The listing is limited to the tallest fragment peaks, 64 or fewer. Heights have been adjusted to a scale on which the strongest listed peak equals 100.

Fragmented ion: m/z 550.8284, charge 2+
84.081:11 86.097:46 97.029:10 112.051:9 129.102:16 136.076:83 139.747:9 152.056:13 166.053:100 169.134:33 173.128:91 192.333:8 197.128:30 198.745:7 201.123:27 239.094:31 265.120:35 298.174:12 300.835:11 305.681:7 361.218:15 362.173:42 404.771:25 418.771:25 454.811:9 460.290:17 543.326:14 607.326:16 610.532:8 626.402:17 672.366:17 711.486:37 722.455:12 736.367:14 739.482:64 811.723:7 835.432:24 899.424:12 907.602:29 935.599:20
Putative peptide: KIRDLLPVM[Oxidation]
Reliability: 0.99
Elemental formula: C49H89N13O13S | Calculated monoisotopic mass: 1099.6424 Da | Precursor error: -0.1 ppm | Explained intensity: 47% | Bonds covered: 4 of 8 | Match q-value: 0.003 | Protein's organism: Homo sapiens | Observed mass: 1099.642 Da | Order not shown by the fragments: K1-L5
Fragment ions: [(84.081, "imm(K-NH3)"), (86.097, "imm(L/I)"), (166.053, "y1"), (201.123, "y2-CH4SO"), (265.120, "y2"), (298.174, "y3-CH4SO"), (362.173, "y3"), (418.771, "b7++"), (626.402, "b5"), (711.486, "a6"), (722.455, "b6-NH3"), (739.482, "b6"), (907.602, "a8"), (935.599, "b8")]

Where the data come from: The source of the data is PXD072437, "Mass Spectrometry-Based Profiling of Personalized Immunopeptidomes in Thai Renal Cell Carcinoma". Species of origin: Homo sapiens. The sample: material: kidney tumour tissue; clinical group: renal cell carcinoma; extract: HLA class I immunopeptides (W6/32 immunoprecipitation); fraction: 6. The analysis was done without digesting the sample with a protease. The mass spectrometer used for acquisition was Q Exactive HF.